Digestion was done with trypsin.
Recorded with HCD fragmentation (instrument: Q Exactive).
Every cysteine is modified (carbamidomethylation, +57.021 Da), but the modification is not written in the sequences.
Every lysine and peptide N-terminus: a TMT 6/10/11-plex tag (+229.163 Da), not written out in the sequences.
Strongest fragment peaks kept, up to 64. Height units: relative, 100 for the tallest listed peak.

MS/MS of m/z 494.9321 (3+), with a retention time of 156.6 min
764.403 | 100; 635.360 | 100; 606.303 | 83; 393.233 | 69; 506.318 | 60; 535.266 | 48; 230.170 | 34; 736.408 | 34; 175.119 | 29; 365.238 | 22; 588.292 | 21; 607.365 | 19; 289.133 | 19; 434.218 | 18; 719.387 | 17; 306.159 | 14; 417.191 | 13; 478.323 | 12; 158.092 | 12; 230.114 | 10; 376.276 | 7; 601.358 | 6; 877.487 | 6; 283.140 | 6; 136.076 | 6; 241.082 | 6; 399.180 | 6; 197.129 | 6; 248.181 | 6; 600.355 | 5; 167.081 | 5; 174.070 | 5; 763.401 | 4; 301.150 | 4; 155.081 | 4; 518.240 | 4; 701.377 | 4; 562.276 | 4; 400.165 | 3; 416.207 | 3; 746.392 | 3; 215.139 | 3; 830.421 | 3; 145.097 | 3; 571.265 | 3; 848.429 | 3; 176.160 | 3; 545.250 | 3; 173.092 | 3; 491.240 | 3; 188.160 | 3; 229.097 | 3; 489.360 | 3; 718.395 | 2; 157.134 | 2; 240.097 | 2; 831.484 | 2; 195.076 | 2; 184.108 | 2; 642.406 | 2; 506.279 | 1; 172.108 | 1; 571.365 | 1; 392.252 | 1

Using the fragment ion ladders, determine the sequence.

In neutral form, the 3+ precursor at m/z 494.9321 has a mass of 1481.774 Da.

Starting from water plus a proton (19.018), the y series reads from the C-terminus:
y1 175.119: +156.101 = R
y2 306.159: +131.040 = M
y3 434.218: +128.059 = Q
y4 535.266: +101.048 = T
y5 606.303: +71.037 = A
y6 719.387: +113.084 = L/I
y7 848.429: +129.042 = E
Taking the last y ion from MH+ leaves 634.35 = residues left unassigned

b series read N-terminus first; origin at a proton (1.007):
b1 393.233: +392.226 = Y with the terminal +229.16
b2 506.318: +113.085 = L/I
b3 635.360: +129.042 = E
b4 764.403: +129.043 = E
b5 877.487: +113.084 = L/I

YLEEIATQMR matches; calculated mass 1481.775 Da. These steps cannot tell L from I.

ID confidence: very strong
Explained peaks:
imm Y	136.076
internal AT-CO	145.097
internal AT-H2O	155.081
y1-NH3	158.092
internal AT	173.092
y1	175.119
internal TQ	230.114
intact tag	230.170
internal ATQ-H2O	283.140
y2-NH3	289.133
internal ATQ	301.150
y2	306.159
a1	365.238
b1	393.233
y7-NH3++	416.207
y3-NH3	417.191
y3	434.218
a2	478.323
b2	506.318
y4-NH3	518.240
y4	535.266
y5-H2O	588.292
y5	606.303
a3	607.365
b3	635.360
y6-H2O	701.377
y6	719.387
a4	736.408
b4-H2O	746.392
b4	764.403
y7-H2O	830.421
y7	848.429
b5	877.487